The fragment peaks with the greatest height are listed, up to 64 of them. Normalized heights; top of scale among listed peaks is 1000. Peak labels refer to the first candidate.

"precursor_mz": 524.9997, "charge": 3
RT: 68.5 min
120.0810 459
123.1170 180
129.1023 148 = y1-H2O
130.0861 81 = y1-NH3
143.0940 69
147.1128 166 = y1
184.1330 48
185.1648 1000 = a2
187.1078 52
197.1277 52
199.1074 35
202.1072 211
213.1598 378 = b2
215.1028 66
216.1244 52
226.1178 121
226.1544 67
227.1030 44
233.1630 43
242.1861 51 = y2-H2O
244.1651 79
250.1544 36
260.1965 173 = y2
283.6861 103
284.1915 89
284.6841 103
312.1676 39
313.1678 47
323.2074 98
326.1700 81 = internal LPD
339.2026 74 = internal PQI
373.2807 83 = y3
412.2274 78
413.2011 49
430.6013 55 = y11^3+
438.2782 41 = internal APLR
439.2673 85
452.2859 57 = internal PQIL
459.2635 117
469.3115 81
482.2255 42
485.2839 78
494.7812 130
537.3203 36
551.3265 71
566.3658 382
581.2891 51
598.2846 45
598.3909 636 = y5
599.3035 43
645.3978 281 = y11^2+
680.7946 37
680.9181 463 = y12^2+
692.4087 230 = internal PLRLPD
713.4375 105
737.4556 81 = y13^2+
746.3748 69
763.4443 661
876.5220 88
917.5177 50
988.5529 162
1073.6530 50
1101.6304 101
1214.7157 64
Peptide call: VIAPLRLPDPQILK
Probability: 0.99
Mass error: +0.6 ppm; Share of listed intensity explained: 46%; Backbone bonds with an ion: 7 of 13; Protein: Progranulin (Grn, P28798); Protein's organism: Mus musculus; Observed mass: 1571.977 Da; Order not fixed by the main ion series: P4-D9, P10-Q11

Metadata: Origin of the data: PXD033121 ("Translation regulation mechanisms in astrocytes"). This sample is of Mus musculus origin. Digestion enzyme: trypsin. These are HCD spectra acquired on Q Exactive HF.